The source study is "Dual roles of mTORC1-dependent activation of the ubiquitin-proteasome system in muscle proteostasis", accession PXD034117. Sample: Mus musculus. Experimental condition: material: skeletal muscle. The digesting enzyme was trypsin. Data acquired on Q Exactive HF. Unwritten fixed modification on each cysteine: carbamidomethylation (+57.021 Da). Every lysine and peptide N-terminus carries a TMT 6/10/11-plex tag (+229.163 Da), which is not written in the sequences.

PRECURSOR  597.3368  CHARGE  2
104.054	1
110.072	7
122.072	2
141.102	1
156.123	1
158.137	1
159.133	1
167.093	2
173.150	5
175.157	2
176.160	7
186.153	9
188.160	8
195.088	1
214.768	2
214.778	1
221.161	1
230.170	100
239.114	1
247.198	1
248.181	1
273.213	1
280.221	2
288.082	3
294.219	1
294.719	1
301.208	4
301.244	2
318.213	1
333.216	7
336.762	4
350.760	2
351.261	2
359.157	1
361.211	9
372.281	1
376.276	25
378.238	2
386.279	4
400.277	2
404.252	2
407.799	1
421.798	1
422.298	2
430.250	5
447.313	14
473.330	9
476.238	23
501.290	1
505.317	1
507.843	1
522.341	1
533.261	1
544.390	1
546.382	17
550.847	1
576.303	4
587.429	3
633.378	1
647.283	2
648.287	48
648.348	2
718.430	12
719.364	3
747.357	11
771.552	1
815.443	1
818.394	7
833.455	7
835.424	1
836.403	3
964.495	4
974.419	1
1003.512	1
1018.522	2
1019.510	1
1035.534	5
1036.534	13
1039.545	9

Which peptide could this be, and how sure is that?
{"MDGDVAK": "99%"}

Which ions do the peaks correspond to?
104.054	Imm-M
230.170	cleaved tag
288.082	int. DGD
333.216	a1
361.211	b1
376.276	y1
447.313	y2
476.238	b2
533.261	b3
546.382	y3
648.287	b4
718.430	y5
719.364	a5
747.357	b5
815.443	y6-H2O
818.394	b6
833.455	y6